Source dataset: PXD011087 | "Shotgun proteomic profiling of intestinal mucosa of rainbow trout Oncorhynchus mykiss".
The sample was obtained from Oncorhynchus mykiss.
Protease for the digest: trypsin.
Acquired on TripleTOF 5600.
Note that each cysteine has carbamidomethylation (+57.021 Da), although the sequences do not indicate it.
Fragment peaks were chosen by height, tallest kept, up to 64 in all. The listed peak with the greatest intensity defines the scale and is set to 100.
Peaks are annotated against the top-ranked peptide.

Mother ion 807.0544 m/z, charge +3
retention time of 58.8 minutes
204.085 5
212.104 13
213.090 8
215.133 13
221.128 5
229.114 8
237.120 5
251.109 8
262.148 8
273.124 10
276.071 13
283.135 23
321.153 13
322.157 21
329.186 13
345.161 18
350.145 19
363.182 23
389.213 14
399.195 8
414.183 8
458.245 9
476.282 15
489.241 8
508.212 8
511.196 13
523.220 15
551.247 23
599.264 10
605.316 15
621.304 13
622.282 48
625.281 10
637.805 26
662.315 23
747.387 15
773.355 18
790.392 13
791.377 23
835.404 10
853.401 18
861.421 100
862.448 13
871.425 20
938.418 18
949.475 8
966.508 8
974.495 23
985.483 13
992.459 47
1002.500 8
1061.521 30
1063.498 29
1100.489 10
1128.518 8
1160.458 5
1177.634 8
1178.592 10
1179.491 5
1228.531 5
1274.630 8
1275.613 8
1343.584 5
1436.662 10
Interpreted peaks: 273.124 -> y2-NH3 | 329.186 -> b3 | 345.161 -> AIC internal | 389.213 -> y3 | 625.281 -> b6-NH3 | 662.315 -> y6 | 773.355 -> y7-NH3 | 853.401 -> b9-H2O | 861.421 -> y8 | 871.425 -> b9 | 938.418 -> y18-NH3++ | 966.508 -> b10-H2O | 974.495 -> y9 | 1061.521 -> y10 | 1275.613 -> y12
First choice: TINPTDGTAICDVSLAQASDVDR
Estimated confidence: high
Molecular formula: C98H163N29O40S
Theoretical neutral mass: 2418.1333 Da
Error: +3.3 ppm
Explained intensity: 34%
Bond coverage: 8 of 22
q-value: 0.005
Neutral mass: 2418.141 Da
Residues the ladder does not order: T1-N3, P4-A9, I10-C11, D12-V13, A16-Q17, A18-D20, V21-R23